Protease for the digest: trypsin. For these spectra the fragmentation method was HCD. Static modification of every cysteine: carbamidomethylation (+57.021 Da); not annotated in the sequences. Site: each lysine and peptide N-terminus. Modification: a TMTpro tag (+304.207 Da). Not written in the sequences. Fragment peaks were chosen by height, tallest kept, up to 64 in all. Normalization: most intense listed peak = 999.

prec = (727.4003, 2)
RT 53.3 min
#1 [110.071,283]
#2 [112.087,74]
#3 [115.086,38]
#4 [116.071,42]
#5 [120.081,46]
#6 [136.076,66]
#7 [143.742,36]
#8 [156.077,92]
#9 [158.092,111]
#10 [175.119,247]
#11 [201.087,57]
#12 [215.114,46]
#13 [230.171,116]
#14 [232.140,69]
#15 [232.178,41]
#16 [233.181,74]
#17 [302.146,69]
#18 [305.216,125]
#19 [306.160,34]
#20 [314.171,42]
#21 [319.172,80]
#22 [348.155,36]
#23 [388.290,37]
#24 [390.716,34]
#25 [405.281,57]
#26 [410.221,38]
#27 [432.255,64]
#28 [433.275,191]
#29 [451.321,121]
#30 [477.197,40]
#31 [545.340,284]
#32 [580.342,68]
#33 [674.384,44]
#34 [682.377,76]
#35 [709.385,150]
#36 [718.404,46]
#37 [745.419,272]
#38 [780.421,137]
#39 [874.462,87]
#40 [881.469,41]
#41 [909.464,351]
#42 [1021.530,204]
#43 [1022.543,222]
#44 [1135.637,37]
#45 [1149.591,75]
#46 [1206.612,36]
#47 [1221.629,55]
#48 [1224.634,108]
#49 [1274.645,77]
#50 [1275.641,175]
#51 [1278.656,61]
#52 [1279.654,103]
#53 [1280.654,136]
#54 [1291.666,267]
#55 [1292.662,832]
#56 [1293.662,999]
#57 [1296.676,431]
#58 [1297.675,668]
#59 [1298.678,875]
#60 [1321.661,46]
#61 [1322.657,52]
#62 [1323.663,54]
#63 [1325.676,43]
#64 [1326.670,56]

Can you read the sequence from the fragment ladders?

Precursor record: m/z 727.4003 | charge 2+ | neutral mass 1452.786 Da.

Here is the y series, read from the C-terminus and starting from water plus a proton (19.018):
y1 175.119: +156.101 = R
y2 232.140: +57.021 = G
y3 319.172: +87.032 = S
y4 432.255: +113.083 = L/I
y5 545.340: +113.085 = L/I
y6 674.384: +129.044 = E
y7 745.419: +71.035 = A
y8 874.462: +129.043 = E
y9 1021.530: +147.068 = F
Intact peptide (MH+) less the final y ion: 432.26 = Q with the terminal +304.21

Reading from the N-terminal end, the b series starts at a proton (1.007):
b1 433.275: +432.268 = Q with the terminal +304.21
b2 580.342: +147.067 = F
b3 709.385: +129.043 = E
b4 780.421: +71.036 = A
b5 909.464: +129.043 = E
b6 1022.543: +113.079 = L/I
b7 1135.637: +113.094 = L/I
From the last b ion to the whole peptide (MH+ - H2O): 300.15 = unidentified residues

Assigned peptide QFEAELLSGR, theoretical mass 1452.790 Da. Note that the steps do not separate L from I.

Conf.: confident
Peaks accounted for: 112.087 imm R-NH3 | 120.081 imm F | 158.092 y1-NH3 | 175.119 y1 | 215.114 y2-NH3 | 232.140 y2 | 302.146 y3-NH3 | 305.216 whole tag | 314.171 internal-AEL | 319.172 y3 | 348.155 internal-FEA | 405.281 a1 | 432.255 y4 | 433.275 b1 | 477.197 internal-FEAE | 545.340 y5 | 580.342 b2 | 674.384 y6 | 709.385 b3 | 745.419 y7 | 780.421 b4 | 874.462 y8 | 881.469 a5 | 909.464 b5 | 1021.530 y9 | 1022.543 b6 | 1135.637 b7